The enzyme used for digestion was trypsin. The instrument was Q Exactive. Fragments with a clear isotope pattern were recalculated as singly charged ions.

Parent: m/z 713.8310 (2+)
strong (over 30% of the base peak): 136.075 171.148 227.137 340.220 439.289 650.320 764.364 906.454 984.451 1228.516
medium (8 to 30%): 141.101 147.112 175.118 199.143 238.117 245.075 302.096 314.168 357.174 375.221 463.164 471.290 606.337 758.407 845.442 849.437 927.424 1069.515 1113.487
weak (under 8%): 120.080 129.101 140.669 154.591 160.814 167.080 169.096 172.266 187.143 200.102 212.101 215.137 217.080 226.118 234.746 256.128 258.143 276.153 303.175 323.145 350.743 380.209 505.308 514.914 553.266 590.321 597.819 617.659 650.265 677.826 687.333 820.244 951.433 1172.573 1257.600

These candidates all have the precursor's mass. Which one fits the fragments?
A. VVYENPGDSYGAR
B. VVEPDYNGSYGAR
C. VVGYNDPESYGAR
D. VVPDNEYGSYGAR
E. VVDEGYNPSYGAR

The peptide is VVDEGYNPSYGAR (E).

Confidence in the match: 0.99
Annotated peaks: 136.075 = imm Y; 171.148 = a2; 175.118 = y1; 199.143 = b2; 212.101 = NP internal; 217.080 = DE-CO internal; 245.075 = DE internal; 302.096 = DEG internal; 303.175 = y3; 314.168 = b3; 553.266 = y5; 650.320 = y6; 764.364 = y7; 927.424 = y8; 984.451 = y9; 1113.487 = y10; 1228.516 = y11